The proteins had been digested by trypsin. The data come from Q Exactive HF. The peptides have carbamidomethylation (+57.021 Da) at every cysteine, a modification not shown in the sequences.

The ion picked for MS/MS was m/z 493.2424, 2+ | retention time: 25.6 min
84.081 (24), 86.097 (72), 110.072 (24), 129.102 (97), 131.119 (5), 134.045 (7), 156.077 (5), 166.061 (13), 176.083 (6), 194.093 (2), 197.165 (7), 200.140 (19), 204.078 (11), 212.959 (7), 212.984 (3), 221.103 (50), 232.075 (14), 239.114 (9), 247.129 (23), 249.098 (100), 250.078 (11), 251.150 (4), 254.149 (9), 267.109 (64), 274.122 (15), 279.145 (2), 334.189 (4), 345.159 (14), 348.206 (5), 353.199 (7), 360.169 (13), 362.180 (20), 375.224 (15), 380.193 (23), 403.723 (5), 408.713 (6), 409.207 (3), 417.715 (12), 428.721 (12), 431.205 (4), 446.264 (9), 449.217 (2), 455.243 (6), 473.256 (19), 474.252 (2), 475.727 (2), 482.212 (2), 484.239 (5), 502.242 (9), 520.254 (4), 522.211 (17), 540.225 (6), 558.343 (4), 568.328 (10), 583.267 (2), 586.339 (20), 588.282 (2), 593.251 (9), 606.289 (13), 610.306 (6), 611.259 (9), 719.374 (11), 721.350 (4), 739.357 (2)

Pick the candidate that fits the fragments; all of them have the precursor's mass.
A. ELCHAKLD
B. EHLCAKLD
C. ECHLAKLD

B, EHLCAKLD. Matched b and y ions stand at 8 for A, 12 for B and 8 for C.

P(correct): 99%
Ions assigned: 84.08 [immonium K-NH3] | 86.10 [immonium L/I] | 110.07 [immonium H] | 134.05 [y1] | 200.14 [AK internal] | 232.08 [CA internal] | 239.11 [a2] | 247.13 [y2] | 249.10 [b2-H2O] | 251.15 [HL internal] | 267.11 [b2] | 274.12 [LC internal] | 345.16 [LCA internal] | 360.17 [CAK internal] | 362.18 [b3-H2O] | 375.22 [y3] | 380.19 [b3] | 417.72 [b7-H2O^2+] | 428.72 [y7^2+] | 446.26 [y4] | 473.26 [LCAK internal] | 484.24 [precursor-H2O^2+] | 522.21 [b4-H2O] | 540.23 [b4] | 583.27 [a5] | 588.28 [y5-H2O] | 593.25 [b5-H2O] | 606.29 [y5] | 611.26 [b5] | 719.37 [y6] | 721.35 [b6-H2O] | 739.36 [b6]